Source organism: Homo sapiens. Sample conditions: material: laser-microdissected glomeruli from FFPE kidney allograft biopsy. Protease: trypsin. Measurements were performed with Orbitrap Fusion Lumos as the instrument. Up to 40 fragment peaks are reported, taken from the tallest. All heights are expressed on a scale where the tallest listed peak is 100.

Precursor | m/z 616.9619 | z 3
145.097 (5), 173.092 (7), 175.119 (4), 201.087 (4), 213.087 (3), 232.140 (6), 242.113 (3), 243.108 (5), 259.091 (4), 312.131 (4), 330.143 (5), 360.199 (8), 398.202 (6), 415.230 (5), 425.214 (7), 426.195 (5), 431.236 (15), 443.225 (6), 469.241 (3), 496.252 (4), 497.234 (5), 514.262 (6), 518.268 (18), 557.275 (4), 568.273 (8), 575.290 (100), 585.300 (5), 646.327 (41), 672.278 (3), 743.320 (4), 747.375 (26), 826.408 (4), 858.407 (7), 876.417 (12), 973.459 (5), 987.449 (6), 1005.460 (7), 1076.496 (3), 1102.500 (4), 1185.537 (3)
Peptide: AGNSLAASTAEETAGSAQGR, confident
Modifications: none
Calculated monoisotopic mass: 1847.8609 Da
Error: +1.6 ppm
Explained intensity: 94%
Bonds covered: 16 of 19
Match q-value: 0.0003
Protein match: Laminin subunit beta-2 (LAMB2, P55268)
Protein's organism: Homo sapiens
Measured neutral mass: 1847.864 Da
Order not shown by the fragments: A1-N3, S8-T9
Peak assignments:
175.119	y1
232.140	y2
360.199	y3
431.236	y4
518.268	y5
575.290	y6
646.327	y7
747.375	y8
876.417	y9
1005.460	y10
1076.496	y11
243.108	b3
330.143	b4
443.225	b5
514.262	b6
585.300	b7
973.459	b11
1102.500	b12
557.275	y6-H2O
858.407	y9-H2O
987.449	y10-H2O
312.131	b4-H2O
425.214	b5-H2O
426.195	b5-NH3
496.252	b6-H2O
497.234	b6-NH3
568.273	b7-NH3
826.408	b10-H2O
1185.537	b13-H2O
415.230	a5
145.097	internal TA-CO
173.092	internal TA
201.087	internal AE
259.091	internal EE